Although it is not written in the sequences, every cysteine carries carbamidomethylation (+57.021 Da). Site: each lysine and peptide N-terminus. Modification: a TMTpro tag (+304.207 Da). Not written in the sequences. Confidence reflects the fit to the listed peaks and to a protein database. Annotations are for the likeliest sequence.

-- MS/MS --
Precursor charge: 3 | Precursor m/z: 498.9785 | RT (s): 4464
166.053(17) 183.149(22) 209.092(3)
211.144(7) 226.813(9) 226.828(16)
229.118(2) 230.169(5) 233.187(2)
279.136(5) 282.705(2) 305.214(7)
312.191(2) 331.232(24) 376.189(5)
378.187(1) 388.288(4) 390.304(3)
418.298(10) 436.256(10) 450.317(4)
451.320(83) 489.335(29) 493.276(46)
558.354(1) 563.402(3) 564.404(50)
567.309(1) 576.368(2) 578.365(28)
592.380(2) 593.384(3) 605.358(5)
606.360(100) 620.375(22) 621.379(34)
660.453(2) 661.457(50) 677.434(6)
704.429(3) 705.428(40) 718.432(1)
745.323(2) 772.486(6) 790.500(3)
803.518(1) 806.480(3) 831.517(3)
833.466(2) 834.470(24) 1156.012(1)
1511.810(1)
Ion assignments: b3 (606.360), y1 (451.320), y3 (661.457), y2 (564.404), b2 (493.276), b4 (705.428), a3 (578.365), b5 (834.470), y3++ (331.232), internal PL-CO (183.149), b1 (436.256), internal PL (211.144), cleaved tag (305.214), a4 (677.434), y4-H2O (772.486), y4 (790.500), a5 (806.480), y2++ (282.705), internal VE (229.118)
Peptide call: MGLVEPLK - 0.99
Formula: C56[13C]14H121N11[15N]4O17S | Calculated monoisotopic mass: 1493.9137 Da | Explained intensity: 72% | Bonds covered: 7 of 7 | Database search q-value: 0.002

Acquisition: Cleavage enzyme: trypsin. The instrument was Orbitrap Fusion Lumos.